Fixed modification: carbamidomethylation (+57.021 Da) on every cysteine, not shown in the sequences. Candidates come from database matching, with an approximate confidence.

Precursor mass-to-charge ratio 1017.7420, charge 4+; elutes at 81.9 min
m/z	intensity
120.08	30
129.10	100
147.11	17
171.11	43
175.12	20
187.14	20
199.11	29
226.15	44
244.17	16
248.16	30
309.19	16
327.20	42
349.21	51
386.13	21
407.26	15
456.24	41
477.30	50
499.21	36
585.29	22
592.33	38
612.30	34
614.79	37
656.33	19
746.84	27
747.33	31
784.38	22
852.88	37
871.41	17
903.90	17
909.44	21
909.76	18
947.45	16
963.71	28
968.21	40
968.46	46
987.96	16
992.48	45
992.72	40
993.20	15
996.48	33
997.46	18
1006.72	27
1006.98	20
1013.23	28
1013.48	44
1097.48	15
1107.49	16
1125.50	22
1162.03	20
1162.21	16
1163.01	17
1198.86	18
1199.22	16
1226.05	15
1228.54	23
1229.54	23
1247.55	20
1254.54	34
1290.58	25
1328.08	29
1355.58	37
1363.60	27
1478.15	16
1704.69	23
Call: TPKEEAQSLEDLAGFKELFQTPDHTEESTTDDKTTK selected as M+1
Est. probability: 90%
Alternative assignments: none close
Modified residues: none | Calculated mass: 4065.9179 Da | Bonds covered: 18 of 35 | Source protein: Proliferation marker protein Ki-67 (MKI67, P46013) | Position in protein: 2065-2100 | Organism: Homo sapiens | Neutral mass: 4066.939 Da (M+1 peak) | Order not shown by the fragments: T1-P2, L9-D11, L12-K16, E17-T21, P22-D23, H24-E27, T29-D31
Peak identities: 120.08 (immonium F), 129.10 (y1-H2O), 147.11 (y1), 171.11 (a2), 199.11 (b2), 248.16 (y2), 309.19 (b3-H2O), 327.20 (b3), 349.21 (y3), 456.24 (b4), 477.30 (y4), 585.29 (b5), 592.33 (y5), 614.79 (b11^2), 656.33 (b6), 746.84 (y13^2), 784.38 (b7), 852.88 (y15^2), 871.41 (b8), 909.44 (y8), 996.48 (y9), 1013.23 (precursor-NH3^4), 1013.48 (precursor-NH3^4 iso1), 1162.03 (y20^2)

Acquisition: Sample source (organism): Homo sapiens. Conditions of this sample: clinical group: histologically normal; time: fetal; material: liver; extract: basic reversed-phase peptide fractionation; method: basic reversed-phase fractionation, LTQ Orbitrap Elite; fraction: 16. Enzyme: trypsin. Ions fragmented via HCD.